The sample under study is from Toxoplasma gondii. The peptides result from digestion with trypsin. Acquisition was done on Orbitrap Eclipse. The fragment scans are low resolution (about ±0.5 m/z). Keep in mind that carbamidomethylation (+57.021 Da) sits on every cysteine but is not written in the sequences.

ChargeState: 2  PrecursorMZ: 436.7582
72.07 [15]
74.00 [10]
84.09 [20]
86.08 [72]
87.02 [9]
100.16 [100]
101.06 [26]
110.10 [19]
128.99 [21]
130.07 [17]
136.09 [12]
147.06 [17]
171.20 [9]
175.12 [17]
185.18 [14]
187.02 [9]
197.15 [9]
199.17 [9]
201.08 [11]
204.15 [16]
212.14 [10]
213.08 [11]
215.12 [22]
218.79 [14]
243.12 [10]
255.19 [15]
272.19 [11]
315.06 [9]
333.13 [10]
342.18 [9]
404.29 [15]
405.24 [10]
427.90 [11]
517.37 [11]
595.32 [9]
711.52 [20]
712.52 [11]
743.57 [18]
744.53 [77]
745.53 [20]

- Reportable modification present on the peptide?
  Nope.

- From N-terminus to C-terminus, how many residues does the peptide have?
  8 residues long.

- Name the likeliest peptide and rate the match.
  1. ELLLAEGK [0.99]

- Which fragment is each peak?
  86.08 -> L/I immonium | 147.06 -> y1 | 204.15 -> y2 | 215.12 -> a2 | 243.12 -> b2 | 333.13 -> y3 | 404.29 -> y4 | 427.90 -> precursor-H2O^2+ | 517.37 -> y5 | 743.57 -> y7

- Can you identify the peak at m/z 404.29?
  The peak at m/z 404.29 is assigned to y4, which represents the last 4 residues (AEGK), charge 1+.

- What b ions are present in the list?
  b2.

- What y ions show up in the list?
  y1, y2, y3, y4, y5 and y7.

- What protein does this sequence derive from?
  Cwf21 protein (TGME49_282140, S8F6P8), residues 76 to 83.